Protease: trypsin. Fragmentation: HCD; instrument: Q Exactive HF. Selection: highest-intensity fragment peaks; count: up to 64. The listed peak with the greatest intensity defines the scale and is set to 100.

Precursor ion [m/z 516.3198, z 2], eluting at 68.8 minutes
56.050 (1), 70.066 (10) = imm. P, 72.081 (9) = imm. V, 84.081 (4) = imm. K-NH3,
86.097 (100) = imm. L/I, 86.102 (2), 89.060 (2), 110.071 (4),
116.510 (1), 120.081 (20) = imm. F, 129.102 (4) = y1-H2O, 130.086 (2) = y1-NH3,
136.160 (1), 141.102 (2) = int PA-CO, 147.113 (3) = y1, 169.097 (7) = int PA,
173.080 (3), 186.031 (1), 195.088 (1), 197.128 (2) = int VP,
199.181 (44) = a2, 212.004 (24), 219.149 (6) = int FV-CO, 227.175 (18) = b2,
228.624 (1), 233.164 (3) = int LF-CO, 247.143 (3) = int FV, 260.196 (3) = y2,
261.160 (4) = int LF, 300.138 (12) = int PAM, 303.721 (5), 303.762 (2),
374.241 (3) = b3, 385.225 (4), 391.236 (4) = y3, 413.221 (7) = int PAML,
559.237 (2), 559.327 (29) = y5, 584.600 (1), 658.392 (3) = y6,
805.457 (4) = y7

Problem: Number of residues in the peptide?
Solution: It contains 9 residues.

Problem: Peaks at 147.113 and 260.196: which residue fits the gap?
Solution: Observed 113.083, residue mass 113.084, matched to leucine or isoleucine (L/I).

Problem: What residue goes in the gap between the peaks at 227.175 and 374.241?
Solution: gap=147.066; residue=phenylalanine (F); residue mass=147.068

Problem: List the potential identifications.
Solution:
1. LLFVPAMLK | 99%

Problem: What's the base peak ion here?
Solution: m/z 86.097 represents imm. L/I, namely the immonium ion of leucine or isoleucine.

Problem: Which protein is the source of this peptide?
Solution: MMPL/SSD domain (R53137_KAKDMLNK_01120, A0ABM9MXN6), residues 733 to 741 (shared; other genes: 1).

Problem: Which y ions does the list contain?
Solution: y1, y2, y3, y5, y6 and y7.